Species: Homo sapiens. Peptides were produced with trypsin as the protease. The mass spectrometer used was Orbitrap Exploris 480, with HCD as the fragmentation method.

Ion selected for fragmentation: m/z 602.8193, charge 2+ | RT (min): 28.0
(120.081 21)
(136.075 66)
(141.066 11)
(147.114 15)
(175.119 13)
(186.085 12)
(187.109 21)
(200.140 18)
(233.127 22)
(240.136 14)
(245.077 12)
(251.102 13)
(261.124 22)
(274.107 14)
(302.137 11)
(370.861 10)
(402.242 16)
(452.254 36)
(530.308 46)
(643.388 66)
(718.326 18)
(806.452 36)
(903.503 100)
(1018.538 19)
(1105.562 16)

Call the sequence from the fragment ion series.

A neutral mass of 1203.624 Da follows from the precursor at m/z 602.8193 with charge 2+.

Reading from the C-terminal end, the y series starts at water plus a proton (19.018):
y1 175.119: +156.101 = R
y3 402.242: +227.123 = a gap consistent with A + R, or L/I + N, or Q + V
y4 530.308: +128.066 = Q
y5 643.388: +113.080 = L/I
y6 806.452: +163.064 = Y
y7 903.503: +97.051 = P
y8 1018.538: +115.035 = D
y9 1105.562: +87.024 = S
Final y -> MH+: 99.07 = V

The b ladder begins at 1.007 (a proton) and is read from the N-terminus:
b2 187.109: +186.102 = a gap consistent with S + V
b3 302.137: +115.028 = D

These singly charged ions give only part of the sequence: VSDPYLQ{227.123}R. L stands for leucine or isoleucine, which have the same mass.

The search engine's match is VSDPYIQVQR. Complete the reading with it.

Gap 227.123 -> VQ (227.127)
Its calculated mass is 1203.625 Da, and the precursor gives 1203.624.

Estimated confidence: confident, 99%
Peaks accounted for: 136.075: Imm-Y, 175.119: y1, 187.109: b2, 233.127: internal PY-CO, 261.124: internal PY, 302.137: b3, 402.242: y3, 452.254: y7^2+, 530.308: y4, 643.388: y5, 806.452: y6, 903.503: y7, 1018.538: y8, 1105.562: y9